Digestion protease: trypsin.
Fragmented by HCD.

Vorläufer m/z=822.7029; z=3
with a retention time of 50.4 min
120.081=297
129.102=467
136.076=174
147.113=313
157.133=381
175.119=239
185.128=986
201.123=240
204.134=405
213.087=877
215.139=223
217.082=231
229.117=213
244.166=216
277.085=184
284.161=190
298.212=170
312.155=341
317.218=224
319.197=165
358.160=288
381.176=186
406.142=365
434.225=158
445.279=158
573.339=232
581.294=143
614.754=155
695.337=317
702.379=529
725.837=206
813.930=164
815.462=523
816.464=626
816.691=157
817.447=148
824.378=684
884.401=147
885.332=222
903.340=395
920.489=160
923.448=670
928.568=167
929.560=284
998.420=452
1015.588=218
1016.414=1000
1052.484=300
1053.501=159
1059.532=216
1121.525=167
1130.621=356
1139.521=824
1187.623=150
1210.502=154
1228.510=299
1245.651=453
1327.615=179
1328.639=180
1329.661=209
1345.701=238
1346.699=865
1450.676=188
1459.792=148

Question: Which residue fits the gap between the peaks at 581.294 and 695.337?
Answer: Peak-to-peak difference 114.043; matches asparagine (N), residue mass 114.043.

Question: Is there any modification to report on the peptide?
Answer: Yes. Mods: oxidation on M3.

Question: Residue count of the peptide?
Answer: It has 21 residues.

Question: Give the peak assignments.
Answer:
  147.113 y1+
  319.197 y3+
  434.225 y4+
  581.294 y5+
  695.337 y6+
  824.378 y7+
  923.448 y8+
  1052.484 y9+
  1139.521 y10+
  1450.676 y13+
  725.837 y13++
  903.340 b7+
  1228.510 b10+
  614.754 b10++
  129.102 y1-H2O+
  1121.525 y10-H2O+
  885.332 b7-H2O+
  998.420 b8-H2O+
  1210.502 b10-H2O+
  816.691 prec-H2O+++
  312.155 int. PDV
  358.160 int. DEL
  120.081 Imm-F

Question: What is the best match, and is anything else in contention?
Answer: {"EEM(ox)RPDELPDVSEVENFDATK": 0.99}
Probably co-isolated: IAITDNSIIEQQLGK, charge 2, m/z 821.96; its peaks: b2+ 185.128, y2+ 204.134, b3+ 298.212, y3+ 317.218, y4+ 445.279, y6+ 702.379, y7+ 815.462, y12+ 1345.701